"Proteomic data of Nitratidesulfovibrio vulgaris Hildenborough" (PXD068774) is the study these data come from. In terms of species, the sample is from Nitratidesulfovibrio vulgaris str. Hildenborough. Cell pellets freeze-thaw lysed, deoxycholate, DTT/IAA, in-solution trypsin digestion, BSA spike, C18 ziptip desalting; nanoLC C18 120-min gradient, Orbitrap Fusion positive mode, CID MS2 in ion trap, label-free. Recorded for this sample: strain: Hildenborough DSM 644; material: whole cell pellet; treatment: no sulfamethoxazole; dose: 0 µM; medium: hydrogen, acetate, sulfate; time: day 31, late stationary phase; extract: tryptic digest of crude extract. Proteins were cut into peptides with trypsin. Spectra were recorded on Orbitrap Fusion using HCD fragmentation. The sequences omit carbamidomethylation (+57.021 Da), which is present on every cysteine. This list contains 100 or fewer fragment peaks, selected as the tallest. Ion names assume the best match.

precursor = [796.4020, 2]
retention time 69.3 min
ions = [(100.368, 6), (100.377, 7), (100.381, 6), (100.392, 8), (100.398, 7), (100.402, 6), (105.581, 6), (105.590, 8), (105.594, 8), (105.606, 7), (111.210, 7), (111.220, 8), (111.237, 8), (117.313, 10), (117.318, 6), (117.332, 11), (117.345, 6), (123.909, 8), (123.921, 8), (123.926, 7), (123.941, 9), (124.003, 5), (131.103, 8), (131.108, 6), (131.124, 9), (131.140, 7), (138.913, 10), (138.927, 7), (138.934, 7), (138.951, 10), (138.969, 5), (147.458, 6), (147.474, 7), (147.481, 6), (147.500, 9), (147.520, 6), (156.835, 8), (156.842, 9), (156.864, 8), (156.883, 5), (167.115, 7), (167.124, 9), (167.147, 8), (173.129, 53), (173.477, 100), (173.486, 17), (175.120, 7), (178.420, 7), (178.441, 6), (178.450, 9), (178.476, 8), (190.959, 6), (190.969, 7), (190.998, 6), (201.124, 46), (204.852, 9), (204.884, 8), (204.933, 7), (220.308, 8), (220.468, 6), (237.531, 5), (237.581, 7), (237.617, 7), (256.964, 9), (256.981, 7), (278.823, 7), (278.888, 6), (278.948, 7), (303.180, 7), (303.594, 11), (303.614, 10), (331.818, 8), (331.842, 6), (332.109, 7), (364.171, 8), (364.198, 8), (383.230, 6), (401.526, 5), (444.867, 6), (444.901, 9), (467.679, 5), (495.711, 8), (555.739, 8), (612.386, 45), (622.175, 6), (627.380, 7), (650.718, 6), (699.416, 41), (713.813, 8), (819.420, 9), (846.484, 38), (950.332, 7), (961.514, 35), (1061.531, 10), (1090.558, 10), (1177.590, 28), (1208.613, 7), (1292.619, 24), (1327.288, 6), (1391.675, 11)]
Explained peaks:
173.13  a2
175.12  y1
201.12  b2
303.18  y2
332.11  int. DSE
612.39  y5
699.42  y6
846.48  y7
961.51  y8
1090.56  y9
1177.59  y10
1292.62  y11
1391.68  y12
What it could be:
#1 SIVDSEDFSPLVQR (prob. 99%)
Mods: none | Chemical formula: C69H110N18O25 | Error: +0.3 ppm | Protein match: HD domain protein (DVU_1356, Q72CC7) | Location: 49-62 | Order not fixed by the main ion series: S1-I2, P10-V12